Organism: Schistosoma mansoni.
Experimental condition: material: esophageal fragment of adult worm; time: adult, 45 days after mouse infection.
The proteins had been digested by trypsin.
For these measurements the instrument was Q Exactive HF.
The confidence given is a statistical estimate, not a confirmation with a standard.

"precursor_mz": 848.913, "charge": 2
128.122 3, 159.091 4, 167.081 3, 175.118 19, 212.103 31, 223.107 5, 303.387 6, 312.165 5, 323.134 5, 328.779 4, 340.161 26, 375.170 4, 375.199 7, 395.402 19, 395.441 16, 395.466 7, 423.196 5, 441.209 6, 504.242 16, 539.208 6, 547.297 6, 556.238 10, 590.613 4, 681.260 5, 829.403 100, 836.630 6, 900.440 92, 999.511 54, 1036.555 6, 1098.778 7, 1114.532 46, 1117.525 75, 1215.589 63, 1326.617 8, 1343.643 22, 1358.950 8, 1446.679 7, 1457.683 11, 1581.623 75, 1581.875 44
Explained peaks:
175.118,y1 +R
375.199,y3 +AE
504.242,y4 +E
829.403,y7 +PLD
900.440,y8 +A
999.511,y9 +V
1114.532,y10 +D
1215.589,y11 +T
1343.643,y12 +Q
1457.683,y13 +N
1326.617,y12-NH3
212.103,int. PN
340.161,int. PNQ
441.209,int. PNQT
556.238,int. PNQTD
Sequence: AAPNQTDVAPLDEAER
How sure: 0.99
Molecular formula: C70H113N21O28
Monoisotopic mass: 1695.8064 Da
Protein match: LLGL domain-containing protein (A0A5K4F378)
Species: Schistosoma mansoni
Order not shown by the fragments: A1-P3, P10-D12, A14-E15